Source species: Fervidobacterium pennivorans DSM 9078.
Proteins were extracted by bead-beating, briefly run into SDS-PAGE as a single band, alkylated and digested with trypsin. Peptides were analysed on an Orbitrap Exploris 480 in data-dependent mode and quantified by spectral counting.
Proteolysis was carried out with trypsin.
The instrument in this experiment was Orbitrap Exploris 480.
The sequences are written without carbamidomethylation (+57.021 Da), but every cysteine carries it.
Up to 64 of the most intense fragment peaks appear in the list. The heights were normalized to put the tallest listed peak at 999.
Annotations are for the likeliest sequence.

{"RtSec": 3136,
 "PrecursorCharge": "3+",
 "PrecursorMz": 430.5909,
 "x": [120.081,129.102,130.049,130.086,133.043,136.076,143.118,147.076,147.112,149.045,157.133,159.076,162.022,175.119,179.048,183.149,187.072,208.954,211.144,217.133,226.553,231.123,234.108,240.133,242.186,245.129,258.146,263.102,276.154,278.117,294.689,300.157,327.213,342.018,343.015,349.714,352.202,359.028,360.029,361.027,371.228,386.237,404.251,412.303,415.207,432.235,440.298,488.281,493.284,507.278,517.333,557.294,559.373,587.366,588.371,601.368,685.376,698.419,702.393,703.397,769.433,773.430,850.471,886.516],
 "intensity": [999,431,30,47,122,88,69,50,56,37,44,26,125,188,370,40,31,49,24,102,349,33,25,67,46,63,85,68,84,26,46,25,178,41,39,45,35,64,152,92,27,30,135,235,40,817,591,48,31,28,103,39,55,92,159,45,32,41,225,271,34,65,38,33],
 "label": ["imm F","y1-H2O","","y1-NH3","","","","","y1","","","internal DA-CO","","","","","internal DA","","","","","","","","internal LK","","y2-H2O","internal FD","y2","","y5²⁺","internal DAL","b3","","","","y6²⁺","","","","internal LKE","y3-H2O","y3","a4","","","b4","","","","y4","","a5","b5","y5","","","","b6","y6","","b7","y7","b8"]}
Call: RIGLFDALKEK - 0.99
Modifications: none; Molecular formula: C59H100N16O16; Calculated monoisotopic mass: 1288.7503 Da; Error: +0.4 ppm; Intensity explained: 55%; Cleavages seen: 8 of 10; Protein's organism: Fervidobacterium pennivorans; Precursor neutral mass: 1288.751 Da; Order not fixed by the main ion series: R1-G3